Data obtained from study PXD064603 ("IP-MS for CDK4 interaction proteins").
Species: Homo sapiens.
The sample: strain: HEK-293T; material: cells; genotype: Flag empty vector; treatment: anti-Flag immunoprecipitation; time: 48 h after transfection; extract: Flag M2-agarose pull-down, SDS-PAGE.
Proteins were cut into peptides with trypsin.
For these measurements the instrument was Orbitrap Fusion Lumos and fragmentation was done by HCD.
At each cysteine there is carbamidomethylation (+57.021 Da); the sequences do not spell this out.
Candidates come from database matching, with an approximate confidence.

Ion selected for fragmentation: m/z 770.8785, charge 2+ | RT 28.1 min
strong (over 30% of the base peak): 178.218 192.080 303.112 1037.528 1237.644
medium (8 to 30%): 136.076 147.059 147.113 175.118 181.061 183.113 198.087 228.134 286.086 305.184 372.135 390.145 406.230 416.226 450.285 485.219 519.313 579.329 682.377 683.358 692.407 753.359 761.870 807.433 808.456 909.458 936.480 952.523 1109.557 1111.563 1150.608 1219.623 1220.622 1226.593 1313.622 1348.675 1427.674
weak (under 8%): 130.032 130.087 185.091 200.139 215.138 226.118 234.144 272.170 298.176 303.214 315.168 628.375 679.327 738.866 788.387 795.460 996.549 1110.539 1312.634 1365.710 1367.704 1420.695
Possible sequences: {"INSDDSNLYLTASK": "99%"}
Molecular formula: C65H105N17O26
Theoretical neutral mass: 1539.7417 Da
Precursor mass error: +0.5 ppm
Intensity explained: 21%
Bond coverage: 11 of 13
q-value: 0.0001
Taxon: Homo sapiens
Residues whose order the peaks leave open: D5-N7
Peaks accounted for: y1-NH3 at 130.09 | immonium Y at 136.08 | y1 at 147.11 | a2 at 200.14 | b2 at 228.13 | y2 at 234.14 | y3 at 305.18 | b3 at 315.17 | y4 at 406.23 | y5 at 519.31 | y6 at 682.38 | precursor-H2O(2+) at 761.87 | y7 at 795.46 | y10 at 1111.56 | y11 at 1226.59 | y12 at 1313.62 | y13 at 1427.67